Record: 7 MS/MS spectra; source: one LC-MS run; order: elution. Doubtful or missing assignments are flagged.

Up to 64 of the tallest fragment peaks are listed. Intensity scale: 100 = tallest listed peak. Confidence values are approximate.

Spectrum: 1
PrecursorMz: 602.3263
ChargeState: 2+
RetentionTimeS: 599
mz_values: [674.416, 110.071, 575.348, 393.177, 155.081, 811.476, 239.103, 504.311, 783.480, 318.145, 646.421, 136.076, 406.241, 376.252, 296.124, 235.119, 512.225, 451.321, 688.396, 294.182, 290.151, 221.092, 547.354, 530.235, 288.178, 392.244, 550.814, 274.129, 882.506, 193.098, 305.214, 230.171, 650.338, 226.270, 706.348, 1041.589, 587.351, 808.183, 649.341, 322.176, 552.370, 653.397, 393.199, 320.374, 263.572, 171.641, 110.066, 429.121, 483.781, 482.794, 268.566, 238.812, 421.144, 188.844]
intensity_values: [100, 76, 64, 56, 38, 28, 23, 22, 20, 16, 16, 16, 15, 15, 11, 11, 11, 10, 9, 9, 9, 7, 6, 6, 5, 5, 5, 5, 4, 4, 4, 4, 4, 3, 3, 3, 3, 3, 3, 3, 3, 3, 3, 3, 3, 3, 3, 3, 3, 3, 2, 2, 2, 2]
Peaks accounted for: 239.103 -> y2 +YG; 296.124 -> y3 +G; 393.177 -> y4 +P; 530.235 -> y5 +H; 376.252 -> b1 +(+304.21)-A; 504.311 -> b2 +Q; 575.348 -> b3 +A; 674.416 -> b4 +V; 811.476 -> b5 +H; 406.241 -> b5(2+); 221.092 -> y2-H2O; 547.354 -> a3; 646.421 -> a4; 783.480 -> a5; 155.081 -> int(PG); 235.119 -> int(HP); 318.145 -> int(PGY); 110.071 -> immonium H; 136.076 -> immonium Y; 305.214 -> intact tag
Putative IDs:
#1 (+304.21)-AQAVHPGYG: confident, 99%
Precursor error: +1.0 ppm; Order not shown by the fragments: Y8-G9

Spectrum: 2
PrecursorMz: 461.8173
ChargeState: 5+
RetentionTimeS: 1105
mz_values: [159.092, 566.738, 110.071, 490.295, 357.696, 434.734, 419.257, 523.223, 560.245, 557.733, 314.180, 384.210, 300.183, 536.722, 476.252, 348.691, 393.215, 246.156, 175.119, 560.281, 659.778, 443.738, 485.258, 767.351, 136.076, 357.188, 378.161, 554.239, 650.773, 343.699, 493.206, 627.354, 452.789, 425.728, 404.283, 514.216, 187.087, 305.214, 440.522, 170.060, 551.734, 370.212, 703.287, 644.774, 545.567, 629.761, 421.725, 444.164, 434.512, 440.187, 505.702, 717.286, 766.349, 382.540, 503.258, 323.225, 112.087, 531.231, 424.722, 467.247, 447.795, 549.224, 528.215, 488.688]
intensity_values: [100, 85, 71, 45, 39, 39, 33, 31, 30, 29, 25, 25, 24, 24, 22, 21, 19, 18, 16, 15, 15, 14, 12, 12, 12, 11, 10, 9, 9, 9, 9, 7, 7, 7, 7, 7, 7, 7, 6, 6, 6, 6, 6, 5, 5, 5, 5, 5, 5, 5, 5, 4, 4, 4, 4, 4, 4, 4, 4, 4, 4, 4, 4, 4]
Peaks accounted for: no assignments
Putative IDs: none found

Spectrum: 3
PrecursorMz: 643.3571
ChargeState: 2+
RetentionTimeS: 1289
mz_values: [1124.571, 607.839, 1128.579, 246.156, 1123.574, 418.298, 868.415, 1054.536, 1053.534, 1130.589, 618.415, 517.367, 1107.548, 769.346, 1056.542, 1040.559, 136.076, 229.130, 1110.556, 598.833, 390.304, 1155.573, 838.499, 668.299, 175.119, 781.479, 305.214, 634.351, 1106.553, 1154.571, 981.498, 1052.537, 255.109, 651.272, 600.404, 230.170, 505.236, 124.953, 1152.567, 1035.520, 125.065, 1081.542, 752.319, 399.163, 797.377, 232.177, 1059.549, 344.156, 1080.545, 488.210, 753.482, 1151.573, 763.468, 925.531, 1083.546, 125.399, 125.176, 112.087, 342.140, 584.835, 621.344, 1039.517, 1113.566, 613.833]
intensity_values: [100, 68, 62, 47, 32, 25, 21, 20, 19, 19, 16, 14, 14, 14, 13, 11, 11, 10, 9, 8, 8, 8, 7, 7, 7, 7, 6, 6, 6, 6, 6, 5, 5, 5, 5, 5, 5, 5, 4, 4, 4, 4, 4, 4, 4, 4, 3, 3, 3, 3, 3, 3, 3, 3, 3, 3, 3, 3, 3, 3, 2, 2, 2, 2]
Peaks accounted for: 246.156 -> y2 +RA; 505.236 -> y5 +GSD; 668.299 -> y6 +Y; 769.346 -> y7 +T; 868.415 -> y8 +V; 418.298 -> b1 +(+304.21)-L; 517.367 -> b2 +V; 618.415 -> b3 +T; 781.479 -> b4 +Y; 838.499 -> b5 +G; 925.531 -> b6 +S; 1040.559 -> b7 +D; 598.833 -> b8(2+) +R; 229.130 -> y2-NH3; 344.156 -> y3-NH3; 488.210 -> y5-NH3; 651.272 -> y6-NH3; 752.319 -> y7-NH3; 600.404 -> b3-H2O; 763.468 -> b4-H2O; 390.304 -> a1; 753.482 -> a4; 634.351 -> p-H2O(2+); 112.087 -> immonium R-NH3; 136.076 -> immonium Y; 305.214 -> intact tag
Putative IDs:
#1 (+304.21)-LVTYGSDRA: confident, 99%
Precursor error: -0.2 ppm; Order not shown by the fragments: none

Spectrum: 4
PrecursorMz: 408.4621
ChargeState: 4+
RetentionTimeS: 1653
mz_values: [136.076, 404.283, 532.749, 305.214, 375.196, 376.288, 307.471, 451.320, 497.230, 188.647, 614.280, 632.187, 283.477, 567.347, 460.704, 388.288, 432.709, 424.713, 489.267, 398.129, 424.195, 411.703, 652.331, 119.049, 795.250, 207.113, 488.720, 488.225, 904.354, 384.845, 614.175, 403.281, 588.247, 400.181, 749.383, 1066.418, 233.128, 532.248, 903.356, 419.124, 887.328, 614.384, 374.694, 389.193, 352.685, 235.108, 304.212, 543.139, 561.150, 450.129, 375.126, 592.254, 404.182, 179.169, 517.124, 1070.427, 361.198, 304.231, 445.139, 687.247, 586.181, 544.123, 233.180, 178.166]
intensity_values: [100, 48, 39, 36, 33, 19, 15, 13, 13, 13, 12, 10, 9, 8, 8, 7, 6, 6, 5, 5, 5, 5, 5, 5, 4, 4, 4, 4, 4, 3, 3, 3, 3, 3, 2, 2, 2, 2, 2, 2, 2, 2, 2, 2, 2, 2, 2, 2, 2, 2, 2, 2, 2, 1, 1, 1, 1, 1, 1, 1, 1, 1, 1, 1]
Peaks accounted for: no assignments
Putative IDs: unassigned

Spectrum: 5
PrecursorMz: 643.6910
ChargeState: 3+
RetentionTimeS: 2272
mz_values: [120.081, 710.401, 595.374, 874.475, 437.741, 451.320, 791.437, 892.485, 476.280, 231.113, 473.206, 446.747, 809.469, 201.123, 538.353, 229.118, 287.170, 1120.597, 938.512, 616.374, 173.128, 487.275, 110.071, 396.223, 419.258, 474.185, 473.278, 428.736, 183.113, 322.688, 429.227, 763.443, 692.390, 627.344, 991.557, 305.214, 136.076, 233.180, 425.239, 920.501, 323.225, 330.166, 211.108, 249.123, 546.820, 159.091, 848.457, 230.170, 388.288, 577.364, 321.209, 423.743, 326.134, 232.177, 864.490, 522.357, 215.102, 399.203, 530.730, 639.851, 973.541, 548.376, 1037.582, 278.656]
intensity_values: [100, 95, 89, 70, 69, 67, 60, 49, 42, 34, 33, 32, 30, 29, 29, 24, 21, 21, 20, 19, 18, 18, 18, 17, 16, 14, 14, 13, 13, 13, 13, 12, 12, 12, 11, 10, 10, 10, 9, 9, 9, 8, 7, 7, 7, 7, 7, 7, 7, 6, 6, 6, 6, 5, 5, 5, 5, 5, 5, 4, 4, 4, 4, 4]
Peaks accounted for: 451.320 -> y1 +K(+304.21); 538.353 -> y2 +S; 595.374 -> y3 +G; 710.401 -> y4 +D; 809.469 -> y5 +V; 938.512 -> y6 +E; 1037.582 -> y7 +V; 419.258 -> b1 +(+304.21)-N; 476.280 -> b2 +G; 791.437 -> b5 +PAF; 892.485 -> b6 +T; 991.557 -> b7 +V; 1120.597 -> b8 +E; 577.364 -> y3-H2O; 692.390 -> y4-H2O; 920.501 -> y6-H2O; 627.344 -> b4-NH3; 874.475 -> b6-H2O; 973.541 -> b7-H2O; 763.443 -> a5; 864.490 -> a6; 173.128 -> int(TV-CO); 183.113 -> int(TV-H2O); 201.123 -> int(TV); 211.108 -> int(VE-H2O); 215.102 -> int(VD); 229.118 -> int(VE); 231.113 -> int(FT-H2O); 249.123 -> int(FT); 330.166 -> int(TVE); 120.081 -> immonium F; 305.214 -> intact tag
Putative IDs:
#1 (+304.21)-NGPAFTVEVDGSK(+304.21): confident, 99%
Precursor error: +0.6 ppm; Order not shown by the fragments: P3-F5

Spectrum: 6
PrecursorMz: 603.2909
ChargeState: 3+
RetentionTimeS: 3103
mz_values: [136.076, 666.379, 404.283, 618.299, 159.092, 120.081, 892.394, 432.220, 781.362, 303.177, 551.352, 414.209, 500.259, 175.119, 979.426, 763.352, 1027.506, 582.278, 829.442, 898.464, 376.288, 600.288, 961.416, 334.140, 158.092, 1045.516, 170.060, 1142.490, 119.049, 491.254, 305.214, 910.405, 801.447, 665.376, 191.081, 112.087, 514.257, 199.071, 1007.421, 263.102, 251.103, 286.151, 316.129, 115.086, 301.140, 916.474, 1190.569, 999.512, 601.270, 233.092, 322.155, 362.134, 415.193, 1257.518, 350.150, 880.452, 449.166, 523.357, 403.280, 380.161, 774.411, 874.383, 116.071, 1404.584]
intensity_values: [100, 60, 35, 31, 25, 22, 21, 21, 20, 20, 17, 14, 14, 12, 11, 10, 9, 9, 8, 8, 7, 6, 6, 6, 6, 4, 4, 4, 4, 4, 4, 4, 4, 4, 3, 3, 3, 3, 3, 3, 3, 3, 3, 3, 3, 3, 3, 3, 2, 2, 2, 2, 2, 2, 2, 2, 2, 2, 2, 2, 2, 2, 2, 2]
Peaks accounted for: 175.119 -> y1 +R; 303.177 -> y3 +GA; 432.220 -> y4 +E; 618.299 -> y5 +W; 781.362 -> y6 +Y; 892.394 -> y7 +E(-18.01); 979.426 -> y8 +S; 1142.490 -> y9 +Y; 1257.518 -> y10 +D; 1404.584 -> y11 +F; 404.283 -> b1 +(+304.21)-V; 551.352 -> b2 +F; 666.379 -> b3 +D; 829.442 -> b4 +Y; 916.474 -> b5 +S; 1027.506 -> b6 +E(-18.01); 1190.569 -> b7 +Y; 158.092 -> y1-NH3; 286.151 -> y3-NH3; 414.209 -> y4-H2O; 415.193 -> y4-NH3; 600.288 -> y5-H2O; 601.270 -> y5-NH3; 301.140 -> y5-NH3(2+); 763.352 -> y6-H2O; 874.383 -> y7-H2O; 961.416 -> y8-H2O; 898.464 -> b5-H2O; 376.288 -> a1; 523.357 -> a2; 801.447 -> a4; 999.512 -> a6; 199.071 -> int(SE(-18.01)); 233.092 -> int(YS-H2O); 251.103 -> int(YS); 263.102 -> int(FD); 316.129 -> int(WE); 322.155 -> int(YW-CO); 350.150 -> int(YW); 362.134 -> int(YSE(-18.01)); 112.087 -> immonium R-NH3; 120.081 -> immonium F; 136.076 -> immonium Y; 159.092 -> immonium W; 305.214 -> intact tag
Putative IDs:
#1 (+304.21)-VFDYSE(-18.01)YWEGAR: tentative, 50%
#2 (+304.21)-VFDYS(-18.01)EYWEGAR: tentative, 40%
The doubt is over which residue is modified.

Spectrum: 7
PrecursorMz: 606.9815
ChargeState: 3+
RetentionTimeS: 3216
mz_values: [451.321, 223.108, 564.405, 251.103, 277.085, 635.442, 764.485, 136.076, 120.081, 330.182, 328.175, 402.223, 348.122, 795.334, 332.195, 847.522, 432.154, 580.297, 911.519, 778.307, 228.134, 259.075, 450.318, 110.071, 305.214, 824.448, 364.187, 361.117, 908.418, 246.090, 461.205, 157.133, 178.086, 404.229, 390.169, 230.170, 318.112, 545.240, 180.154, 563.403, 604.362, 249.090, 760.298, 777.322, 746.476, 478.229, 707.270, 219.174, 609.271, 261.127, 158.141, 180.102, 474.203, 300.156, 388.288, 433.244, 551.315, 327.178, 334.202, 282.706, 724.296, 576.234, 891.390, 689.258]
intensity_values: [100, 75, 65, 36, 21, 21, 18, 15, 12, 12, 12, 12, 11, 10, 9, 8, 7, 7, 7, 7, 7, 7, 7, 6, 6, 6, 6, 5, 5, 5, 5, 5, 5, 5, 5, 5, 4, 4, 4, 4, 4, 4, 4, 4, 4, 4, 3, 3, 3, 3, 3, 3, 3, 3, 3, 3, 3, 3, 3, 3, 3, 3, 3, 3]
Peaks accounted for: 451.321 -> y1 +K(+304.21); 564.405 -> y2 +I; 282.706 -> y2(2+); 635.442 -> y3 +A; 764.485 -> y4 +E; 911.519 -> y5 +M(+15.99); 251.103 -> b2 +SY; 364.187 -> b3 +L; 478.229 -> b4 +N; 609.271 -> b5 +M; 724.296 -> b6 +D; 795.334 -> b7 +A; 908.418 -> b8 +I; 746.476 -> y4-H2O; 847.522 -> y5-CH4SO; 461.205 -> b4-NH3; 707.270 -> b6-NH3; 777.322 -> b7-H2O; 778.307 -> b7-NH3; 891.390 -> b8-NH3; 223.108 -> a2; 228.134 -> int(LN); 246.090 -> int(NM); 249.090 -> int(M(+15.99)E-CO); 259.075 -> int(M(+15.99)E-H2O); 261.127 -> int(IM(+15.99)); 277.085 -> int(M(+15.99)E); 300.156 -> int(DAI); 318.112 -> int(MDA); 348.122 -> int(M(+15.99)EA); 361.117 -> int(NMD); 390.169 -> int(IM(+15.99)E); 432.154 -> int(NMDA); 474.203 -> int(LNMD); 136.076 -> immonium Y; 305.214 -> intact tag
Putative IDs:
#1 SYLNMDAIM(+15.99)EAIK(+304.21): confident, 99%
Precursor error: -0.1 ppm; Order not shown by the fragments: S1-Y2

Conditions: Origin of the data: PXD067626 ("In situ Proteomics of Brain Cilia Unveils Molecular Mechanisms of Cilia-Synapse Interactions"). The analysed material came from Mus musculus. Conditions of this sample: extract: streptavidin-enriched biotinylated proteins; fraction: fraction 4. The protease used was trypsin. Fragmentation: HCD.